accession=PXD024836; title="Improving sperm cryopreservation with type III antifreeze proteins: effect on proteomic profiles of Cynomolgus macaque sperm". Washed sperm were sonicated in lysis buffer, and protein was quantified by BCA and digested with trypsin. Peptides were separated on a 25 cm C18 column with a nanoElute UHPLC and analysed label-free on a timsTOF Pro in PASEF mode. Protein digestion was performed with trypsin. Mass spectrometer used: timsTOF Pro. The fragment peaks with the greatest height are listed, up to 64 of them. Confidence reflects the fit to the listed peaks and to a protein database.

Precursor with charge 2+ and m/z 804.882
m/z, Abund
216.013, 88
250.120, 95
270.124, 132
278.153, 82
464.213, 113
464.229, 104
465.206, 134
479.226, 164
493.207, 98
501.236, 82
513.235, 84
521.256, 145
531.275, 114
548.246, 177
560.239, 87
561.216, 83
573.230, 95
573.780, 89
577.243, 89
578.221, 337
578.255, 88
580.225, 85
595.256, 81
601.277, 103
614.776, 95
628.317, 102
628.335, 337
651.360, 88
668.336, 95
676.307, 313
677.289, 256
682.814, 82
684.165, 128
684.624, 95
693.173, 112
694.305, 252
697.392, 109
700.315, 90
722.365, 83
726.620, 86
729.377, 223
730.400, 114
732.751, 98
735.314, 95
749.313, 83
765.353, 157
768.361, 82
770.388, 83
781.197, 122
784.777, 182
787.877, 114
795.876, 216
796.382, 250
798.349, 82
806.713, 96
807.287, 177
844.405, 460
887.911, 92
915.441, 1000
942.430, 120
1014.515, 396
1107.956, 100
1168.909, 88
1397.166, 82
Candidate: QSFTMVADTPENLR
Posterior probability: 90%
PTMs: none
Formula: C68H109N19O24S
Share of listed intensity explained: 50%
Bond coverage: 7 of 13
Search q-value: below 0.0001
Precursor neutral mass: 1607.749 Da
Residues whose order the peaks leave open: Q1-T4, E11-R14
Peak labels: y4 531.275, y5 628.335, y6 729.377, y7 844.405, y8 915.441, y9 1014.515, b4 464.213, b5 595.256, b6 694.305, b7 765.353, b5-H2O 577.243, b5-NH3 578.221, b6-H2O 676.307, b6-NH3 677.289, precursor-H2O^2+ 795.876, precursor-NH3^2+ 796.382, internal FTMV 479.226